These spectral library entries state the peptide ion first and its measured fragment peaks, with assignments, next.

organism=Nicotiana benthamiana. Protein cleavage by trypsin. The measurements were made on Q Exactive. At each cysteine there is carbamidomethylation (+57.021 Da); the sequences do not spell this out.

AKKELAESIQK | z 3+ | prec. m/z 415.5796
86.0970 <85> = imm L/I;
87.0557 <7>;
91.0580 <8>;
92.0171 <43>;
101.0063 <6>;
101.0716 <18> = imm Q;
102.0553 <15> = imm E;
103.0217 <36>;
105.9783 <6>;
110.0717 <81>;
115.0215 <13>;
120.0812 <29>;
129.0658 <7>;
129.1024 <96> = y1-H2O;
130.0862 <19> = y1-NH3;
133.0321 <9>;
134.9934 <7>;
136.0759 <26>;
143.1183 <10>;
147.1128 <27> = y1;
160.0427 <27>;
173.1287 <14>;
175.1192 <28>;
176.0195 <19>;
178.0534 <100>;
180.0487 <8>;
185.1283 <6>;
187.0269 <6>;
187.0426 <28>;
192.0143 <6>;
194.0303 <12>;
201.1235 <8>;
204.0145 <27>;
204.0510 <19>;
204.0696 <9>;
205.0356 <11>;
210.0252 <52>;
212.0407 <48>;
223.1556 <28>;
240.1339 <9>;
242.1495 <7>;
251.1501 <23>;
257.1609 <10> = y2-H2O;
258.1443 <21> = y2-NH3;
260.0409 <8>;
264.0226 <6>;
271.6866 <17>;
275.1714 <18> = y2;
278.0517 <16>;
307.2054 <14>;
322.1868 <16>;
329.1834 <6> = y6-H2O 2+;
344.9769 <32>;
388.2555 <7> = y3;
398.0701 <8>;
398.2285 <16>;
409.9068 <6> = prec-NH3 3+;
475.2884 <20> = y4;
570.3624 <6> = b5;
579.2886 <28>;
586.3173 <7> = y5-H2O;
604.3298 <19> = y5;
675.3622 <11> = y6;
692.3726 <31>
Confidence: 0.99

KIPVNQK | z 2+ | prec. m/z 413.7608
63.2165 <2>;
70.0661 <7> = imm P;
71.0864 <4>;
72.0814 <4> = imm V;
73.2094 <2>;
80.3245 <2>;
84.0814 <30> = imm K-NH3;
85.1016 <3>;
86.0971 <6> = imm L/I;
92.5811 <2>;
101.1076 <6> = a1;
105.0341 <3>;
110.0716 <13>;
129.1024 <100> = y1-H2O;
136.0621 <14>;
136.0745 <2>;
138.0665 <3>;
147.1127 <2> = y1;
164.9700 <3>;
173.1291 <3>;
175.1193 <5>;
197.1647 <9>;
209.1402 <5>;
218.0484 <4>;
224.1762 <6> = b2-H2O;
225.0999 <3>;
225.1878 <2>;
237.1339 <4>;
242.1874 <5> = b2;
270.7423 <2>;
272.3083 <2>;
275.1718 <2> = y2;
278.9553 <4>;
293.1723 <13> = y5 2+;
305.0608 <5>;
319.4883 <2>;
326.1889 <6>;
328.1969 <3>;
340.1867 <11>;
372.1879 <3> = y3-NH3;
389.2147 <11> = y3;
390.7092 <4>;
404.7074 <3>;
405.2046 <4>;
405.2526 <3> = prec-NH3 2+;
405.6985 <3>;
439.2278 <6> = internal PVNQ;
568.3080 <3> = y5-NH3;
585.3360 <53> = y5;
589.2966 <6>;
590.2901 <3>;
698.4172 <4> = y6;
806.3077 <2>
Confidence: 0.95